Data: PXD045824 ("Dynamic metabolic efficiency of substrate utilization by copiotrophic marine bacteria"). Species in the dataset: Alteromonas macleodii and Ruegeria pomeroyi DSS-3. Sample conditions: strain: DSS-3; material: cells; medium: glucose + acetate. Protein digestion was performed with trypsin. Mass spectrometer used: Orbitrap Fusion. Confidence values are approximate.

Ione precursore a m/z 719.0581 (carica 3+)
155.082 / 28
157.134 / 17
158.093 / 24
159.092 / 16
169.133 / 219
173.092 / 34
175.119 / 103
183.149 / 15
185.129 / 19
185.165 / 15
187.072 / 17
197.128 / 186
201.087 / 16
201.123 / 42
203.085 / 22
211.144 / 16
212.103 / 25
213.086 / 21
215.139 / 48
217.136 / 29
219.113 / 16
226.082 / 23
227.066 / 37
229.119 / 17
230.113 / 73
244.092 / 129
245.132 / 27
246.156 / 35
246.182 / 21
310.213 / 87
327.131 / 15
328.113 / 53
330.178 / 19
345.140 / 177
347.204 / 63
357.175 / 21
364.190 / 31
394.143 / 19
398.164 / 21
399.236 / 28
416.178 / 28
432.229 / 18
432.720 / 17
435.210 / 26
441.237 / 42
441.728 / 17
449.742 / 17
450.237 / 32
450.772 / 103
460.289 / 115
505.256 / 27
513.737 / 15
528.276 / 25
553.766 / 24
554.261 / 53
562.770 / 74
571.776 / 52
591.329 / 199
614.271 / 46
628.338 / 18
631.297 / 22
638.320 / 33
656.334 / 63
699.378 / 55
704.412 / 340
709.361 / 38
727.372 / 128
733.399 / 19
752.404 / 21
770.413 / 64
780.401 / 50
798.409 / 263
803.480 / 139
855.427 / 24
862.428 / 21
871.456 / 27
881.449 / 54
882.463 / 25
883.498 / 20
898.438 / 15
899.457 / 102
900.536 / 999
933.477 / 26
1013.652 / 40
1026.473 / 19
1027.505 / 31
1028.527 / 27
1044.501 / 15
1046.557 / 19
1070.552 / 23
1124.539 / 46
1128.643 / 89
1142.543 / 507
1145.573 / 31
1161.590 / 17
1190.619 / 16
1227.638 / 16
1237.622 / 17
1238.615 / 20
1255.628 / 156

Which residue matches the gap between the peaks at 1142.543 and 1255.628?
Observed difference: 113.085. Matching residue: leucine or isoleucine (L/I). Residue mass: 113.084.

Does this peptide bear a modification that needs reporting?
No reportable modification.

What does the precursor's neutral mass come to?
2154.152 Da, calculated as (m/z − 1.00728) × 3.

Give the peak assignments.
900.536 (y8+), 1142.543 (b10+), 704.412 (y6+), 798.409 (b7+), 169.133 (int(PV-CO)), 591.329 (y5+), 197.128 (int(PV)), 345.140 (int(TQD)), 1255.628 (b11+), 803.480 (y7+), 244.092 (int(QD)), 727.372 (b6+), 460.289 (y4+), 175.119 (y1+), 450.772 (y8++), 899.457 (b8+), 1128.643 (y10+), 310.213 (int(LPV)), 562.770 (b10-H2O++), 230.113 (int(TQ)), 770.413 (a7+), 656.334 (b5+), 347.204 (y3+), 699.378 (a6+), 881.449 (b8-H2O+), 571.776 (b10++), 780.401 (b7-H2O+), 215.139 (a2+), 1124.539 (b10-H2O+), 201.123 (int(DL-CO)), 709.361 (b6-H2O+), 246.156 (y2+), 173.092 (int(AT)), 638.320 (b5-H2O+), 450.237 (b8++), 364.190 (b6++), 217.136 (int(LM-CO)), 416.178 (int(ATQD)), 155.082 (int(AT-H2O)), 399.236 (b3+), 245.132 (int(LM)), 505.256 (b9-H2O++), 212.103 (int(TQ-H2O)), 528.276 (b4+), 158.093 (y1-NH3+), 357.175 (int(QDL)), 883.498 (y8-NH3+), 1238.615 (b11-H2O+ isotope), 330.178 (y3-NH3+), 628.338 (a5+), 1237.622 (b11-H2O+), 229.119 (int(DL)), 211.144 (int(LP)), 1227.638 (a11+), 183.149 (int(LP-CO)), 327.131 (int(TQD-H2O))

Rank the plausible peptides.
ELREQAATQDLPVLMLTAR - 0.99

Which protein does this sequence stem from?
Response regulator (SPO1023, Q5LUN0, Ruegeria pomeroyi), residues 67 to 85.

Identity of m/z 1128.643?
Ion: y10+. m/z: 1128.643. Corresponds to the last 10 residues (DLPVLMLTAR), charge 1+.

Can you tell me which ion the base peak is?
The signal at m/z 900.536 is annotated y8+: the last 8 residues (PVLMLTAR), charge 1+.

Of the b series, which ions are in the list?
b3, b4, b5, b6, b7, b8, b10 and b11.